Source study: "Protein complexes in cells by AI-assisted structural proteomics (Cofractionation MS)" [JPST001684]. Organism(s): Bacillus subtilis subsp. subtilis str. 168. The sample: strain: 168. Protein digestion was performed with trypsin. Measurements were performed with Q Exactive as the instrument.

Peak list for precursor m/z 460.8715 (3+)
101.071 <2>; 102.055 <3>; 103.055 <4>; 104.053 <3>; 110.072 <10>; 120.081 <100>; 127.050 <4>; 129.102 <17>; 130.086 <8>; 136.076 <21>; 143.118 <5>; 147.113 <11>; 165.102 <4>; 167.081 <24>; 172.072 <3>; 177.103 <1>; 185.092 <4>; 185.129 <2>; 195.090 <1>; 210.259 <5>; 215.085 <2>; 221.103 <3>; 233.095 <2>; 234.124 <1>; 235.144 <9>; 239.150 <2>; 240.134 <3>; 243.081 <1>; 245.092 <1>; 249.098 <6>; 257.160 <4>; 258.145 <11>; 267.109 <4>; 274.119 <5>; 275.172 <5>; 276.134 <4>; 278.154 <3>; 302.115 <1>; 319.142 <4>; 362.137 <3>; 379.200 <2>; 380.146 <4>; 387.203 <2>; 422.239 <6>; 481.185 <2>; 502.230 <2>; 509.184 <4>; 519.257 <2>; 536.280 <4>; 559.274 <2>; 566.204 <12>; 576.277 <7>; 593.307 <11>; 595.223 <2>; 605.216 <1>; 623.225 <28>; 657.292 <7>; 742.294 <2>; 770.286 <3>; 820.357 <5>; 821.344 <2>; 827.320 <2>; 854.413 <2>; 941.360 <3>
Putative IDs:
#1 EMEHGGFGNFQK (near certain, 99%)
Modified residues: none
Chemical formula: C60H85N17O19S
Theoretical neutral mass: 1379.5928 Da
Share of listed intensity explained: 67%
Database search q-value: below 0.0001
Residues the ladder does not order: E1-H4, G5-F7
Fragment annotation:
120.08: immonium F
623.23: b6-H2O
129.10: y1-H2O
566.20: b5-H2O
258.15: y2-NH3
147.11: y1
593.31: y5
110.07: immonium H
130.09: y1-NH3
576.28: y5-NH3
422.24: y3
249.10: int. EH-H2O
275.17: y2
267.11: int. EH
509.18: b4-H2O
276.13: int. FQ
319.14: int. FGN
536.28: y4
257.16: y2-H2O
172.07: int. GN
102.06: a1
362.14: a3
770.29: b7-H2O
941.36: b9-H2O
104.05: immonium M
854.41: y8
827.32: b8-H2O
101.07: immonium Q
233.10: a2
519.26: y4-NH3
243.08: b2-H2O